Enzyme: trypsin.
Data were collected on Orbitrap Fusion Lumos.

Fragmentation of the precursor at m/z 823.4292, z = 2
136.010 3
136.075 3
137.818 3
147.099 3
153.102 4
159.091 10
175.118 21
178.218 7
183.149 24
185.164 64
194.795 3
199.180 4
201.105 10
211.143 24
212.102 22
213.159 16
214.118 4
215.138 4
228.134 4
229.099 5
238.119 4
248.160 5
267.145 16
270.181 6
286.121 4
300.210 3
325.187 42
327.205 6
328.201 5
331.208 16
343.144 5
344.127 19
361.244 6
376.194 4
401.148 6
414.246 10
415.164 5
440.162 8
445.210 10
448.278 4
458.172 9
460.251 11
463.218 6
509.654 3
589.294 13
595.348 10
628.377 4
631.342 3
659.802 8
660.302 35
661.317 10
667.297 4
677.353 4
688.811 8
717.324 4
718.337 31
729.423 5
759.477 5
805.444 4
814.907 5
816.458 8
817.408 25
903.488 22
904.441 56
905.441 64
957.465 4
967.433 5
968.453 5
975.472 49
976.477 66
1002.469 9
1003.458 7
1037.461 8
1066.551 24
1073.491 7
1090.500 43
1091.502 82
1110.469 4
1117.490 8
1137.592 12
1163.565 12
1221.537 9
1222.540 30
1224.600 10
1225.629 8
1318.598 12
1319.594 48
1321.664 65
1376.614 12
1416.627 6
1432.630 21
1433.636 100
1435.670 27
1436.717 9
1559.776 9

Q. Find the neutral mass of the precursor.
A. 1644.844 Da, obtained as 2 × (m/z − 1.00728).

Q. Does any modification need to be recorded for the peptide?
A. No modifications to list.

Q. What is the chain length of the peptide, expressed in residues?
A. Residue count: 16.

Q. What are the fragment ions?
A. 175.118 = y1 +R | 414.246 = y4 +PAA | 628.377 = y6 +TL | 729.423 = y7 +T | 816.458 = y8 +S | 903.488 = y9 +S | 1066.551 = y10 +Y | 1137.592 = y11 +A | 1321.664 = y13 +PS | 211.143 = b2 +PL | 325.187 = b3 +N | 183.149 = a2 | 814.907 = p-NH3^2 | 136.075 = imm. Y

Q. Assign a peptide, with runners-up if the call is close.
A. PLNPSAYSSTTLPAAR - very strong

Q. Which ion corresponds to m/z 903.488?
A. The signal at m/z 903.488 is annotated y9: the last 9 residues (SSTTLPAAR), charge 1+.

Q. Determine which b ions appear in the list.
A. b2 and b3.

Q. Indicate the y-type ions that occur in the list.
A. y1, y4, y6, y7, y8, y9, y10, y11 and y13.